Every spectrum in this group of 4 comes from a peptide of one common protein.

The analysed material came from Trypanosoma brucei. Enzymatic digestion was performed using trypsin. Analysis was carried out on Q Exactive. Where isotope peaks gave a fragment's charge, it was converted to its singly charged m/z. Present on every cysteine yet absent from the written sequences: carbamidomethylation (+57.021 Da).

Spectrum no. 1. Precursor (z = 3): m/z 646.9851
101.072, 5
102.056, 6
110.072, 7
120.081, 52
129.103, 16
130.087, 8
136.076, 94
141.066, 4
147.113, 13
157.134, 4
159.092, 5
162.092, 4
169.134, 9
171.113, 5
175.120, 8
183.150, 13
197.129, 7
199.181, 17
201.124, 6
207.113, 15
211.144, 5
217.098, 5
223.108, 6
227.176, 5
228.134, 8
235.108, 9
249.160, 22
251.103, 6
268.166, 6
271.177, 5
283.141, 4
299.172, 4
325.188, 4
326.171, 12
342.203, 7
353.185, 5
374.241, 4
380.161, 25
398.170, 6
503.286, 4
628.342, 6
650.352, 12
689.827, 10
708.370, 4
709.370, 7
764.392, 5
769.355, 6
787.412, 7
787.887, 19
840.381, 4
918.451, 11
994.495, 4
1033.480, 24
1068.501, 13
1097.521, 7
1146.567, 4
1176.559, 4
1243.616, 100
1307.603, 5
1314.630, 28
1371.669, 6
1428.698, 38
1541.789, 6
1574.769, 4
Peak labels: y1+ 147.11, y3+ 374.24, y4+ 503.29, y5+ 650.35, y6+ 787.41, y7+ 918.45, y8+ 1033.48, y9+ 1146.57, y10+ 1243.62, y12+ 1371.67, y13+ 1428.70, y14+ 1541.79, b2+ 235.11, b3+ 398.17, b15++ 840.38, y1-H2O+ 129.10, y1-NH3+ 130.09, b2-H2O+ 217.10, b3-H2O+ 380.16, a2+ 207.11, internal IG 171.11, internal PI-CO 183.15, internal PI 211.14, internal SY-CO 223.11, internal NI 228.13, internal SY 251.10, internal GGAP 283.14, internal IGGA 299.17, internal PID 326.17, E immonium 102.06, H immonium 110.07, F immonium 120.08, Y immonium 136.08
Assignment: FSYIGGAPIDMHFENIK (confidence 0.99)

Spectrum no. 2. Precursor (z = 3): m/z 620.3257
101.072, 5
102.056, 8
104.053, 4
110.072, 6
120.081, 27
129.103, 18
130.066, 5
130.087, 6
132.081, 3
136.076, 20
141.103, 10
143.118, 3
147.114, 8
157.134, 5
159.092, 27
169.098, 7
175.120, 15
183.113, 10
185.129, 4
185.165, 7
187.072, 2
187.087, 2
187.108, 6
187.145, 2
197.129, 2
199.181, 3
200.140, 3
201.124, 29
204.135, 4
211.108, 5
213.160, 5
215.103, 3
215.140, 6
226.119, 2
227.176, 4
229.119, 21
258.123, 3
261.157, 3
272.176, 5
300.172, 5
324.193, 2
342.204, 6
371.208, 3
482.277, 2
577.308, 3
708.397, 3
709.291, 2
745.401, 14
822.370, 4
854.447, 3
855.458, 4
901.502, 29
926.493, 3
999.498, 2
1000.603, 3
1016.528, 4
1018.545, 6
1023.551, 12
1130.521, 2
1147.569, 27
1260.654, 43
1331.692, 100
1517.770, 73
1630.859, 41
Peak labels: y1+ 175.12, y6+ 745.40, y7+ 901.50, y8+ 1016.53, y9+ 1147.57, y10+ 1260.65, y11+ 1331.69, y12+ 1517.77, y13+ 1630.86, b2+ 229.12, b3+ 342.20, y8-NH3+ 999.50, b2-H2O+ 211.11, b3-H2O+ 324.19, a1+ 102.06, a2+ 201.12, internal AI-CO 157.13, internal AI 185.13, internal VL-CO 185.17, internal VL 213.16, internal WA 258.12, internal LW-CO 272.18, internal LW 300.17, internal LWA 371.21, Q immonium 101.07, M immonium 104.05, F immonium 120.08, W immonium 159.09
Assignment: EVLWAIMDRPPFTQR (confidence 0.99)

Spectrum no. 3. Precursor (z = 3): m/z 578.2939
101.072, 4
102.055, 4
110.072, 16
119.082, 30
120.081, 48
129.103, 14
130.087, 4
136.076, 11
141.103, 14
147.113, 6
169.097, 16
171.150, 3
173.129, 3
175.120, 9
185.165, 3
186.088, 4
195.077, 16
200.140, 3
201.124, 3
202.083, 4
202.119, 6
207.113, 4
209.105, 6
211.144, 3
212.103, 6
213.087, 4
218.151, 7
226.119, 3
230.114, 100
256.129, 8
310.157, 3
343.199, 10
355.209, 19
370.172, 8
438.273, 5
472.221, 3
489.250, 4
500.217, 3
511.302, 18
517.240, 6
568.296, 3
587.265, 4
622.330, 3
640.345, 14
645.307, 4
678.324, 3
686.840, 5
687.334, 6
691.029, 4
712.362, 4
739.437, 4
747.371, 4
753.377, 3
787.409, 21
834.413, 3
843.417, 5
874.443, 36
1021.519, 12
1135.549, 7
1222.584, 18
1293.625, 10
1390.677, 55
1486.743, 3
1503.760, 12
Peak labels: y1+ 147.11, y2+ 218.15, y3+ 355.21, y5+ 511.30, y6+ 640.35, y7+ 787.41, y8+ 874.44, y9+ 1021.52, y10+ 1135.55, y12+ 1293.63, y13+ 1390.68, y14+ 1503.76, b2+ 230.11, b3+ 343.20, b7+ 712.36, b11+ 1222.58, y1-H2O+ 129.10, y1-NH3+ 130.09, y2-H2O+ 200.14, y2-NH3+ 201.12, y6-H2O+ 622.33, y13-H2O++ 686.84, y13-NH3++ 687.33, y14-NH3+ 1486.74, b2-H2O+ 212.10, b2-NH3+ 213.09, a2+ 202.12, internal PA-CO 141.10, internal PA 169.10, internal SN 202.08, internal HA 209.11, internal IP 211.14, internal PAS 256.13, internal PASN 370.17, internal PASNF 517.24, Q immonium 101.07, E immonium 102.06, H immonium 110.07, F immonium 120.08
Assignment: TQIPASNFSFEGVHAK (confidence 0.99)

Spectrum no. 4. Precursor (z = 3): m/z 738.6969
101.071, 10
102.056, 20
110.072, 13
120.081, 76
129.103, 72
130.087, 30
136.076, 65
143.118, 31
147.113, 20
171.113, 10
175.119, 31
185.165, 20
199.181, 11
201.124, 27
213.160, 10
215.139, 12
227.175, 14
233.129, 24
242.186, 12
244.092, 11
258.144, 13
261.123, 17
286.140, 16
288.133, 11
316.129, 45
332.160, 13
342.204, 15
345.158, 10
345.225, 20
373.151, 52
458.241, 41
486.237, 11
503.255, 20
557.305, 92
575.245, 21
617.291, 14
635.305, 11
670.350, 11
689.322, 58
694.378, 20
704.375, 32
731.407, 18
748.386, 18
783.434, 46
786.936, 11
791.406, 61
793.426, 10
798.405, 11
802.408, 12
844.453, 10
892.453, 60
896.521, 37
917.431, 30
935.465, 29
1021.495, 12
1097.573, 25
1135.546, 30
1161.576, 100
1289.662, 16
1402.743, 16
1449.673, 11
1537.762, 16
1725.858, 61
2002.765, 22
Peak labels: y1+ 175.12, y3+ 345.23, y5+ 557.31, y6+ 704.38, y7+ 791.41, y8+ 892.45, y9+ 1021.50, y10+ 1135.55, b2+ 201.12, b6+ 635.31, b7+ 748.39, y13-NH3+ 1449.67, y17-NH3++ 917.43, b6-H2O+ 617.29, internal DVA 286.14, internal PYA 332.16, internal PYANE 575.25, E immonium 102.06, F immonium 120.08, Y immonium 136.08
Assignment: LSYGDVIPYANETSFPDVAR (confidence 0.99)

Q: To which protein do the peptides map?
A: FACT complex subunit (Tb03.5L5.860, Q580R3).

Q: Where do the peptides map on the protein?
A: LSYGDVIPYANETSFPDVAR (484-503), FSYIGGAPIDMHFENIK (654-670), TQIPASNFSFEGVHAK (759-774), EVLWAIMDRPPFTQR (784-798).

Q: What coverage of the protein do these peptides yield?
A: 68 of 1012 residues (7%).